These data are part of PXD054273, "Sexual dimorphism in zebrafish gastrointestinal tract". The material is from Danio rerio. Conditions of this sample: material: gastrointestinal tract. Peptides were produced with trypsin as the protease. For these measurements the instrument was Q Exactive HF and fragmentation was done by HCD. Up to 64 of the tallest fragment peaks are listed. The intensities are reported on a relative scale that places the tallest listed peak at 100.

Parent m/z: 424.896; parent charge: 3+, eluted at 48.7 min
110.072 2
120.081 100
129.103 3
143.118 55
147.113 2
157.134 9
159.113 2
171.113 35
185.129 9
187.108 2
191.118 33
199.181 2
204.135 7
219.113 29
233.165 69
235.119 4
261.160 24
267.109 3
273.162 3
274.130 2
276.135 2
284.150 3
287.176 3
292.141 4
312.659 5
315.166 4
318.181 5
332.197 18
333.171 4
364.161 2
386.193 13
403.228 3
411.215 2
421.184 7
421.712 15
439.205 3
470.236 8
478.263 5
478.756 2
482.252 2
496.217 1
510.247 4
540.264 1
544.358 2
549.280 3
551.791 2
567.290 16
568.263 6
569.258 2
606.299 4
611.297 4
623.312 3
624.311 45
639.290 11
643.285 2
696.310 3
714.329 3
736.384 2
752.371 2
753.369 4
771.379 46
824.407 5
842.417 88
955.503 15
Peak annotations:
147.113: y1
204.135: y2
470.236: y4
567.290: y5
284.150: y5^2+
624.311: y6
312.659: y6^2+
771.379: y7
386.193: y7^2+
842.417: y8
421.712: y8^2+
955.503: y9
551.791: y10^2+
171.113: b2
318.181: b3
129.103: y1-18
187.108: y2-17
315.166: y3-18
549.280: y5-18
606.299: y6-18
753.369: y7-18
824.407: y8-18
143.118: a2
157.134: internal IA-28
185.129: internal IA
191.118: internal AF-28
219.113: internal AF
233.165: internal FI-28
235.119: internal PH
261.160: internal FI
267.109: internal HE
276.135: internal AFG
292.141: internal GPH
332.197: internal AFI
364.161: internal PHE
421.184: internal GPHE
110.072: immonium H
120.081: immonium F
Proposed peptide: VAFIAFGPHEGK
Confidence: secure
Modified residues: none
Elemental formula: C61H89N15O15
Calculated mass: 1271.6663 Da
Share of listed intensity explained: 90%
Bonds covered: 9 of 11
From protein: Large ribosomal subunit protein eL14 (rpl14, Q6DRN7)
Position in protein: 12-23
Taxon: Danio rerio
Observed mass: 1271.666 Da